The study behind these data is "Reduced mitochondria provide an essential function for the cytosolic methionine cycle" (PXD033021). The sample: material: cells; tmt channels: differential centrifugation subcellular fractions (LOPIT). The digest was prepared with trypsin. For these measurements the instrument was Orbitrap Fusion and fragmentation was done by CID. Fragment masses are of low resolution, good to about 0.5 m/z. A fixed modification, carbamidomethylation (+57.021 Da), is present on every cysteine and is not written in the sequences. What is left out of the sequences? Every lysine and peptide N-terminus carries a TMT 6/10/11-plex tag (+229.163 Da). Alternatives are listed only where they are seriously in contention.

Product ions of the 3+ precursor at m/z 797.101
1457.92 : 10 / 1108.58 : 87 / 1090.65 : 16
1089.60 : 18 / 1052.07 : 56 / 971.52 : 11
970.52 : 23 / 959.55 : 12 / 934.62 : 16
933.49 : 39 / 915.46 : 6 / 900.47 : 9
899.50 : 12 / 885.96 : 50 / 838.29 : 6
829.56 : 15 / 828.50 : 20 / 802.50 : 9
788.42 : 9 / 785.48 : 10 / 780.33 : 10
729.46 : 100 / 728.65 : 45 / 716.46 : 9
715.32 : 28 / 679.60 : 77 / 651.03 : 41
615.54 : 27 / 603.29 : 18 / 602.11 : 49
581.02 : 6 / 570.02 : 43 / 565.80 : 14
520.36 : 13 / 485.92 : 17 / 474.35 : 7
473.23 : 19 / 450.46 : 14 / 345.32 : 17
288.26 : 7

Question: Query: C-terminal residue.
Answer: Arginine [R].

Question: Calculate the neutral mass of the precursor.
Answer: In daltons, 2388.281, from (m/z − 1.00728) × 3.

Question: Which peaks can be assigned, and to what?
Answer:
y2: 288.26
y3: 345.32
y4: 473.23
y5: 602.11
y6: 715.32
y7: 802.50
y8: 933.49
y10: 1089.60
y11++: 581.02
b5: 729.46
b6: 828.50
b7: 899.50
b7++: 450.46
b8: 970.52
b8++: 485.92
b9++: 565.80
b10++: 615.54
b11++: 651.03
b12++: 679.60
b13++: 728.65
b15++: 838.29
b20++: 1108.58
y8-H2O: 915.46
y7-NH3 or b14-H2O++: 785.48
y4 iso1: 474.35
y5 iso1: 603.29
y6 iso1: 716.46
y8 iso1: 934.62
b8 iso1: 971.52

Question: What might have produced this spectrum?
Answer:
* SLGEIVAACVAGVMSLEQGIR - 99%

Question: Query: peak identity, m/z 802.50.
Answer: Assignment for m/z 802.50: y7, i.e. the last 7 residues (SLEQGIR), charge 1+.

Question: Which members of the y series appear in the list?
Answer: y2, y3, y4, y5, y6, y7, y8, y10 and y11.

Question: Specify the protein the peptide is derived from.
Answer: Narbonolide/10-deoxymethynolide synthase PikA1 (PAPYR_8948, A0ABQ8U9J5), residues 1623 to 1643.

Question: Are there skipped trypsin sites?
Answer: None present.